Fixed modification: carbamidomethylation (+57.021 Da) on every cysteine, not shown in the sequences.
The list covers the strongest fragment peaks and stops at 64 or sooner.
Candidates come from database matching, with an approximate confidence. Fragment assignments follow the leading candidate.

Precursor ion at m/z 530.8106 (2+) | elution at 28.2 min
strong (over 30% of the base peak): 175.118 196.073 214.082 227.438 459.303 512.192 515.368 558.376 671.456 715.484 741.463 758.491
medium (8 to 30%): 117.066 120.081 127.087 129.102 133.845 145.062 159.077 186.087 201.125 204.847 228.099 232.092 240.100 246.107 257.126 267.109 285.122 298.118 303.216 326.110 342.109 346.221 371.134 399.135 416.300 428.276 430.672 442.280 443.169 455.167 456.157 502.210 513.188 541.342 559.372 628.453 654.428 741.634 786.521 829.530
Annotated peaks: y1 +R 175.118; y2 +K(+43.01) 346.221; y3 +L 459.303; y4 +V 558.376; y5 +L 671.456; y6 +S 758.491; y7 +A 829.530; b2 +GS 145.062; b3 +S 232.092; y3-NH3 442.280; y4-NH3 541.342; y5-NH3 654.428; y6-NH3 741.463; b3-H2O 214.082; b4-H2O 285.122; a2 117.066; internal SA 159.077; internal SL 201.125; internal SSA-H2O 228.099; internal SSA 246.107
Call: GSSASLVLK(+43.01)R
Confidence: fairly confident
PTMs: carbamylation on K9
Chemical formula: C44H81N15O15
Intensity explained: 49%
Backbone bonds with an ion: 8 of 9
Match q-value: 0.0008
Protein match: Solute carrier family 25 member 3 (SLC25A3, Q00325)
Protein's organism: Homo sapiens
Neutral mass: 1059.607 Da
Residues the ladder does not order: G1-S2

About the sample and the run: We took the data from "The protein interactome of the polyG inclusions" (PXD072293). Sample origin: Homo sapiens. HEK293T nuclei treated with DNase/RNase, washed with 2 M NaCl and 4% sarcosyl, ultracentrifuged to an insoluble inclusion fraction; trypsin digestion; label-free LC-MS/MS. Experimental condition: strain: HEK293T; material: cells; genotype: nuclear polyG-EGFP overexpression; treatment: transfection with polyG-EGFP plasmid; time: 48 hours post transfection; extract: purified sarcosyl-insoluble inclusion fraction. Digestion enzyme: trypsin. Note that the data were acquired on timsTOF Pro with HCD fragmentation.